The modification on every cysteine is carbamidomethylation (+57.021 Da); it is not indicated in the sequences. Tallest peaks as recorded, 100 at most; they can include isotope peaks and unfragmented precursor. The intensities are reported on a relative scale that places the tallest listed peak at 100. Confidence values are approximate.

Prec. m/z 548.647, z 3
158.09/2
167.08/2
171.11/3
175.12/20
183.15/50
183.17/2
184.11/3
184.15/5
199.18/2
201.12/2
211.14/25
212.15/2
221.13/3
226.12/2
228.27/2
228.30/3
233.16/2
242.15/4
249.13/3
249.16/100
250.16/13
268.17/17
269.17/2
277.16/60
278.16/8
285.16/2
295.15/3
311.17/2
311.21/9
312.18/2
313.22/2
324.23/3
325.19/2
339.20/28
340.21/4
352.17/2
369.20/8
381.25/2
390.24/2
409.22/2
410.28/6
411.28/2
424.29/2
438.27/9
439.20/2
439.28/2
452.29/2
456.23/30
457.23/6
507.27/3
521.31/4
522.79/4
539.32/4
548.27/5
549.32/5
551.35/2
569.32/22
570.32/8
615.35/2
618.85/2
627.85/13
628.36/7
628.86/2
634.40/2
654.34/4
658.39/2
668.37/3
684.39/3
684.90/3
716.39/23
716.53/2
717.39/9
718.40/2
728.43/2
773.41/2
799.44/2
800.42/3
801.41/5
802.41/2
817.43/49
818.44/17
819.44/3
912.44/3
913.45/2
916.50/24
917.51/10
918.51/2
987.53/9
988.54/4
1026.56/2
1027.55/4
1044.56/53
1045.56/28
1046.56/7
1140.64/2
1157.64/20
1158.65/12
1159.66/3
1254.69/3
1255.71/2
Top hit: YLLPLGAVTFLSGHR
P(correct): 99%
Not ruled out: n/a
Molecular formula: C78H122N20O19; Theoretical neutral mass: 1642.9195 Da; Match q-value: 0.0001; Order taken from the database: Y1-L2
Marked peaks:
158.09  y1-NH3+
171.11  LG internal
175.12  y1+
183.15  LP-CO internal
184.15  LP-CO internal isotope
201.12  VT internal
211.14  LP internal
212.15  LP internal isotope
242.15  LGA internal
249.16  a2+
250.16  a2+ isotope
268.17  PLG internal
269.17  PLG internal isotope
277.16  b2+
278.16  b2+ isotope
285.16  y5++
312.18  y2+
324.23  LLP internal
339.20  PLGA internal
340.21  PLGA internal isotope
352.17  y3-NH3+
369.20  y3+
381.25  LPLG internal
390.24  b3+
409.22  y7++
438.27  PLGAV internal
439.20  y4-NH3+
439.28  PLGAV internal isotope
456.23  y4+
457.23  y4+ isotope
522.79  y10++
539.32  PLGAVT internal
569.32  y5+
570.32  y5+ isotope
618.85  y12-H2O++
627.85  y12++
628.36  y12++ isotope
628.86  y12++ 2nd isotope
684.39  y13++
684.90  y13++ isotope
716.39  y6+
717.39  y6+ isotope
718.40  y6+ 2nd isotope
728.43  b7+
817.43  y7+
818.44  y7+ isotope
819.44  y7+ 2nd isotope
916.50  y8+
917.51  y8+ isotope
918.51  y8+ 2nd isotope
987.53  y9+
988.54  y9+ isotope
1026.56  y10-H2O+
1044.56  y10+
1045.56  y10+ isotope
1046.56  y10+ 2nd isotope
1157.64  y11+
1158.65  y11+ isotope
1254.69  y12+

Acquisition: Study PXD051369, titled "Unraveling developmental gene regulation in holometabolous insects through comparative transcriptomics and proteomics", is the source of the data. Species: Bombyx mori. Sample conditions: material: whole animal; time: egg, freshly laid (white); stage: egg. The protease here was trypsin. Acquired on Orbitrap Exploris 480 with HCD.